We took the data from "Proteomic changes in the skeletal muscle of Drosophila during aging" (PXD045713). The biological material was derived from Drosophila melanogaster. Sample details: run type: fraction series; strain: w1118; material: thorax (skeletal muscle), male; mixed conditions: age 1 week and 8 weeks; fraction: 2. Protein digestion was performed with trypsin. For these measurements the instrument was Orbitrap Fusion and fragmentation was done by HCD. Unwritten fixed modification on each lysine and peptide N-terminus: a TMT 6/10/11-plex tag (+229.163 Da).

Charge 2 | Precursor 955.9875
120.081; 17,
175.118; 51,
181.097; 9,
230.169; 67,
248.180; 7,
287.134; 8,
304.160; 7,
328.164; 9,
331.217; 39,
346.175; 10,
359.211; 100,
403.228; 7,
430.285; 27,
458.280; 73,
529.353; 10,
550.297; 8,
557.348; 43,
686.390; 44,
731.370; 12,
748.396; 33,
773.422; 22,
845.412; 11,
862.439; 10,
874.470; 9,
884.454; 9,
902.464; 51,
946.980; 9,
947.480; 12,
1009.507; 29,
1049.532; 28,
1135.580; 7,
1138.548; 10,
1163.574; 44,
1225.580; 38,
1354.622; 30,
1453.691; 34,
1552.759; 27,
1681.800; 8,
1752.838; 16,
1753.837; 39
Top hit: EVVESEFNPTFVER
Match confidence: high
PTMs: only the fixed ones | Calculated mass: 1909.9624 Da | Precursor mass error: -1.0 ppm | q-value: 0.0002 | From protein: Multifunctional methyltransferase subunit TRM112-like protein (Trmt112, Q9VP65) | Residues: 31-44 | Order not fixed by the main ion series: P9-T10
Marked peaks:
120.081; 17 <immonium F>,
175.118; 51 <y_1>,
181.097; 9 <?>,
230.169; 67 <whole tag>,
248.180; 7 <?>,
287.134; 8 <y_2-NH3>,
304.160; 7 <y_2>,
328.164; 9 <internal PTF-H2O>,
331.217; 39 <a_1>,
346.175; 10 <internal PTF>,
359.211; 100 <b_1>,
403.228; 7 <y_3>,
430.285; 27 <a_2>,
458.280; 73 <b_2>,
529.353; 10 <a_3>,
550.297; 8 <y_4>,
557.348; 43 <b_3>,
686.390; 44 <b_4>,
731.370; 12 <y_6-NH3>,
748.396; 33 <y_6>,
773.422; 22 <b_5>,
845.412; 11 <y_7-NH3>,
862.439; 10 <y_7>,
874.470; 9 <a_6>,
884.454; 9 <b_6-H2O>,
902.464; 51 <b_6>,
946.980; 9 <precursor-H2O++>,
947.480; 12 <precursor-NH3++>,
1009.507; 29 <y_8>,
1049.532; 28 <b_7>,
1135.580; 7 <a_8>,
1138.548; 10 <y_9>,
1163.574; 44 <b_8>,
1225.580; 38 <y_10>,
1354.622; 30 <y_11>,
1453.691; 34 <y_12>,
1552.759; 27 <y_13>,
1681.800; 8 <?>,
1752.838; 16 <?>,
1753.837; 39 <?>